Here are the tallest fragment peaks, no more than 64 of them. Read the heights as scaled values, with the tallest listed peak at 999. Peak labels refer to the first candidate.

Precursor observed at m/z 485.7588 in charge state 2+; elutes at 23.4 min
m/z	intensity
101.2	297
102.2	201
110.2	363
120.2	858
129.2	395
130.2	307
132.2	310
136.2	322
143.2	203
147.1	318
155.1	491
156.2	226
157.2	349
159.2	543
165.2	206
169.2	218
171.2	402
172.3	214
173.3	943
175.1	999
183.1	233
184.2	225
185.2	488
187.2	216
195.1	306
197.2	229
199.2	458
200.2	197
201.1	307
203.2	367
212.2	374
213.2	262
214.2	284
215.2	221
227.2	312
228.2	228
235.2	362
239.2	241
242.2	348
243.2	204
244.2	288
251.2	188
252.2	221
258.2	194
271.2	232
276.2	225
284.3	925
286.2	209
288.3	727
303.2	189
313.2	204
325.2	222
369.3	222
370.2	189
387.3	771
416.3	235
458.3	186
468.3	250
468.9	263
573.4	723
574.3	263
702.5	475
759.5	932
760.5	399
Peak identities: {"y1": 175.1, "y2": 288.3, "y3": 387.3, "y4": 573.4, "y5": 702.5, "y6": 759.5, "b2": 212.2, "y1-H2O": 157.2, "y2-NH3": 271.2, "y3-H2O": 369.3, "b2-NH3": 195.1, "b3-H2O": 251.2, "b3-NH3": 252.2, "imm(W)": 159.2, "y4 iso1": 574.3, "y6 iso1": 760.5}
Best hit: NPGEWVLR
Confidence: confident
Formula: C44H67N13O12; Share of listed intensity explained: 34%; Bond coverage: 6 of 7; Neutral mass: 969.503 Da; Cleavage: one end was not made by the enzyme; Order not shown by the fragments: N1-P2

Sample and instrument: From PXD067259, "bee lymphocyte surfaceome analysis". The sample derives from Apis mellifera. Experimental condition: material: hemocytes; extract: cell-surface tryptic shaving peptides. Digest: trypsin. Measured on Orbitrap Exploris 240 (HCD). Expect fragment mass errors of up to 0.5 m/z.